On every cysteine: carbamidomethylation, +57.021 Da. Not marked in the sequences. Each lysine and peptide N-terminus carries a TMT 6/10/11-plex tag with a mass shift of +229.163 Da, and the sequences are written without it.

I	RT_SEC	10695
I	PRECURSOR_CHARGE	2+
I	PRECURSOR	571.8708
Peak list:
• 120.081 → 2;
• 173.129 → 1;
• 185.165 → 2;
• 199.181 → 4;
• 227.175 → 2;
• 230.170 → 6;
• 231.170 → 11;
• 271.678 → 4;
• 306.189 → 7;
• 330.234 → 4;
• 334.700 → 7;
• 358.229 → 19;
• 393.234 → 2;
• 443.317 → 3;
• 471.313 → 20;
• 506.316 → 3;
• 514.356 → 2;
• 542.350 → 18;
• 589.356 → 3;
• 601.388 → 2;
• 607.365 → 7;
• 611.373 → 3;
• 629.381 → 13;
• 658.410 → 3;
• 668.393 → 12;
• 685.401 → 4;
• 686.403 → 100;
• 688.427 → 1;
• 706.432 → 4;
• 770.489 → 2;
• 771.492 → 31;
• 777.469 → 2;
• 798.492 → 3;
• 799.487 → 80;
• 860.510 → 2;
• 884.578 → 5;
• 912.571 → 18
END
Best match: QLASGLLLV (99%)
Molecular formula: C50[13C]4H96N11[15N]O14
Precursor error: -0.3 ppm
Termini: one end was not made by the enzyme
Residues the ladder does not order: L8-V9
Annotated peaks:
mz,ion
199.18,LL-CO internal
227.18,LL internal
230.17,intact tag
231.17,y2
330.23,a1
358.23,b1
443.32,a2
471.31,b2
514.36,y5
542.35,b3
601.39,y6
611.37,b4-H2O
629.38,b4
658.41,a5
668.39,b5-H2O
686.40,b5
771.49,a6
799.49,b6
884.58,a7
912.57,b7

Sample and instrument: The sample material stems from Homo sapiens. Cryo-pulverized tissue lysed in 8 M urea, reduced, alkylated, LysC/trypsin digested, TMT 10-plex labelled, high-pH reversed-phase fractionated (24 fractions), nanoLC C18 50 cm, 180 min gradient, Q Exactive DDA HCD. Sample conditions: material: lung tissue; clinical group: never-smoker lung adenocarcinoma without EGFR or ALK alteration; extract: tryptic peptides, high-pH reversed-phase fraction, global proteome; fraction: 20. The sample was digested using trypsin. Recorded with HCD fragmentation (instrument: Q Exactive).